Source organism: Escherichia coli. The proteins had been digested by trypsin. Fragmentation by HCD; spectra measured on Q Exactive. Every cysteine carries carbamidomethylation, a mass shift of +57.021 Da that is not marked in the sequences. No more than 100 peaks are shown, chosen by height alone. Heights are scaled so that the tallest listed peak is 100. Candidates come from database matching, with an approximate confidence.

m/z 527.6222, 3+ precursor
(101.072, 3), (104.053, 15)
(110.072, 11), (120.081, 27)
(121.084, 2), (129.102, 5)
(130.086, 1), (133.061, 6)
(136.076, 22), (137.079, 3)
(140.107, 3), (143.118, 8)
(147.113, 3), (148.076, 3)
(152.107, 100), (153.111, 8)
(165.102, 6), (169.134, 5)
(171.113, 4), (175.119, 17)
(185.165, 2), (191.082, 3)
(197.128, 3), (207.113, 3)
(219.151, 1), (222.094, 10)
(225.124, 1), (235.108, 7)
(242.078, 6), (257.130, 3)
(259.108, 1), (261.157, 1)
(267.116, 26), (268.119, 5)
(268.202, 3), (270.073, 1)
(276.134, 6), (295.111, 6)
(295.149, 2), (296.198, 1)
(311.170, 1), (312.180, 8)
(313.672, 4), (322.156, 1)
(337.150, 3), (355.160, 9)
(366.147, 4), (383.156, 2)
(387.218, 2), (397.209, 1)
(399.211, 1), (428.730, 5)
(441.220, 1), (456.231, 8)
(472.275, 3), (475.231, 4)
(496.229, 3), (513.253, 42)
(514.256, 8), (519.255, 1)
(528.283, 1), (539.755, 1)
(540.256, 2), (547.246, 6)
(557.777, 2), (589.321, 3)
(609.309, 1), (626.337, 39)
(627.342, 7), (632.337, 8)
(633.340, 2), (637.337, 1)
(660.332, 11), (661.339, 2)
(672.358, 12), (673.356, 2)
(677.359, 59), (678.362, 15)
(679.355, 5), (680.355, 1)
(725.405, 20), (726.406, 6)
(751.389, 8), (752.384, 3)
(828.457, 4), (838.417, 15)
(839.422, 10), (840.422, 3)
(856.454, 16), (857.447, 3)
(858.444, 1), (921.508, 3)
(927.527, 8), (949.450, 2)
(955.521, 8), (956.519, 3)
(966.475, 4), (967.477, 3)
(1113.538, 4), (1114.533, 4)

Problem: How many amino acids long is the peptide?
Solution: 13 residues long.

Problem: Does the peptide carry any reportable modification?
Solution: Yes, it carries crotonylation on K6.

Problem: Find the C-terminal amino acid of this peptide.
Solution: Residue: arginine (R).

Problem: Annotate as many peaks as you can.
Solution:
- 104.053: M immonium
- 110.072: H immonium
- 120.081: b2-NH3(2+)
- 175.119: y1
- 257.130: y5(2+)
- 295.149: y2-NH3
- 312.180: y2
- 313.672: y6(2+)
- 322.156: b5-NH3(2+)
- 387.218: b3
- 399.211: y3
- 428.730: b6(2+)
- 456.231: y4
- 496.229: y5-NH3
- 513.253: y5
- 514.256: y5 13C
- 519.255: a4
- 547.246: b4
- 609.309: y6-NH3
- 626.337: y6
- 627.342: y6 13C
- 632.337: a5
- 633.340: a5 13C
- 660.332: b5
- 661.339: b5 13C
- 725.405: y7
- 726.406: y7 13C
- 828.457: a6
- 856.454: b6
- 927.527: a7
- 955.521: b7
- 956.519: b7 13C

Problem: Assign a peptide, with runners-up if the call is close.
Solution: RVMCIK(cr)VLGGSHR
Est. probability: 0.99
Other candidates: none found

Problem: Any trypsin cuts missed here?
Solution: 1, located after R1.